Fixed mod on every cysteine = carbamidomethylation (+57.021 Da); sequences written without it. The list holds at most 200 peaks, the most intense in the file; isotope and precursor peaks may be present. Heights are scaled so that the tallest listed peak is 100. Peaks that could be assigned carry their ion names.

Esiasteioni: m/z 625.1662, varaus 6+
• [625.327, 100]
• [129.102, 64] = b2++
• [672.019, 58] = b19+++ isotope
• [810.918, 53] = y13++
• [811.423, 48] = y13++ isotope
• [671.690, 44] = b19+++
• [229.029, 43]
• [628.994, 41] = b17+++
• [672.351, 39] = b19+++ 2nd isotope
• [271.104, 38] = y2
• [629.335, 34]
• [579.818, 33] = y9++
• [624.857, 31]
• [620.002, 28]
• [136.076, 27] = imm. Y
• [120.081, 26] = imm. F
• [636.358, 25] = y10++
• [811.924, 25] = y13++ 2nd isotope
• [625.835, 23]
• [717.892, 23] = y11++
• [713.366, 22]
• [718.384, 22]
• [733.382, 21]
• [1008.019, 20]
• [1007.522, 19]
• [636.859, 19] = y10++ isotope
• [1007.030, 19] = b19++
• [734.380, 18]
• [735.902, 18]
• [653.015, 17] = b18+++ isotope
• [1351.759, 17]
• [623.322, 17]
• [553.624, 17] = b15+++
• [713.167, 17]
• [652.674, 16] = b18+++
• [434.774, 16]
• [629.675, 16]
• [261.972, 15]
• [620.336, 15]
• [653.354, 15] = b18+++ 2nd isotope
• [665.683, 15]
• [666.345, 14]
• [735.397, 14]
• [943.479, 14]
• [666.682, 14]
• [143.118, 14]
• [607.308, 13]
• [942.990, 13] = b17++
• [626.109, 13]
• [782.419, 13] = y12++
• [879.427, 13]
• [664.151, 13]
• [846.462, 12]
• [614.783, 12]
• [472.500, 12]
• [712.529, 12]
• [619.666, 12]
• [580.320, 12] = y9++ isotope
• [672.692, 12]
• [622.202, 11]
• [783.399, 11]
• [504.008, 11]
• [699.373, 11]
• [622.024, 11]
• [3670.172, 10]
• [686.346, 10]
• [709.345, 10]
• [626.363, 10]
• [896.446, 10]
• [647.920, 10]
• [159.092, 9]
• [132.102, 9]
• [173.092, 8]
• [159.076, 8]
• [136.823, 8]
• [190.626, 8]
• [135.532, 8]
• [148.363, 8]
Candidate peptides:
1. KKMGDHLTNLHRLGGPEAGLGEYLFERLTLKHD [highly likely]
Monoisotopic mass: 3744.9522 Da | Matched intensity: 43% | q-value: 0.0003 | Observed mass: 3744.954 Da | Order taken from the database: M3-G15, P16-E17, F25-K31, H32-D33

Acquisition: Biological source: Homo sapiens. Experimental condition: material: frontal cortex; clinical group: Alzheimer's disease. Digested with Lys-N. Instrument = Orbitrap Eclipse; fragmentation = HCD.